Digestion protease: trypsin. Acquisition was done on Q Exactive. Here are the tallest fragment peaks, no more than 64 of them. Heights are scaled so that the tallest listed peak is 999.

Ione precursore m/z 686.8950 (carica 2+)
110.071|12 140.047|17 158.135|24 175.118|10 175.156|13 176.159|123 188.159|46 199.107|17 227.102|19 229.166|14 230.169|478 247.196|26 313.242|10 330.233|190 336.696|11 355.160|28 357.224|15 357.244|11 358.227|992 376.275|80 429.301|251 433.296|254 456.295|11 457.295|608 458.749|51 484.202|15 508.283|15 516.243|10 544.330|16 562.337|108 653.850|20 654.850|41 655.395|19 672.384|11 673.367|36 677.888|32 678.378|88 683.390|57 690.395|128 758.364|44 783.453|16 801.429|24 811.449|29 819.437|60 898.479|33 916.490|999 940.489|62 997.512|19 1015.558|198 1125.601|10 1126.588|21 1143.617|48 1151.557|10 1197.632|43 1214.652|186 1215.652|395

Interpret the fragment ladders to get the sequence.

At charge 2+, a precursor m/z of 686.8950 gives a neutral mass of 1371.775 Da.

y ions read from the C-terminal end; the starting point is water plus a proton (19.018):
y1 376.275: +357.257 = K(+229.16)
y2 433.296: +57.021 = G
y3 562.337: +129.041 = E
y4 690.395: +128.058 = Q
y5 819.437: +129.042 = E
y6 916.490: +97.053 = P
y7 1015.558: +99.068 = V
MH+ exceeds the last y ion by 357.22, corresponding to Q with the terminal +229.16

The b series goes from the N-terminus, and its starting value is a proton (1.007):
b1 358.227: +357.220 = Q with the terminal +229.16
b2 457.295: +99.068 = V
b4 683.390: +226.095 = a gap consistent with E + P
b5 811.449: +128.059 = Q
b6 940.489: +129.040 = E
b7 997.512: +57.023 = G
(MH+ - H2O) less the final b ion: 357.26 = K(+229.16)

So the match is [TMT6plex]-QVPEQEGK[TMT6plex], and its mass works out to 1371.776 Da.

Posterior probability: 0.99
Annotated peaks:
y1: 376.275
y2: 433.296
y3: 562.337
y4: 690.395
y5: 819.437
y6: 916.490
y6++: 458.749
y7: 1015.558
y7++: 508.283
b1: 358.227
b2: 457.295
b4: 683.390
b5: 811.449
b6: 940.489
b7: 997.512
y3-H2O: 544.330
y4-H2O: 672.384
y4-NH3: 673.367
y4-H2O++: 336.696
y5-H2O: 801.429
y6-H2O: 898.479
a1: 330.233
a2: 429.301
a4: 655.395
a5: 783.453
prec-H2O++: 677.888
prec-NH3++: 678.378
internal PE-CO: 199.107
internal PE: 227.102
internal PEQ: 355.160
internal PEQE: 484.202
cleaved tag: 230.169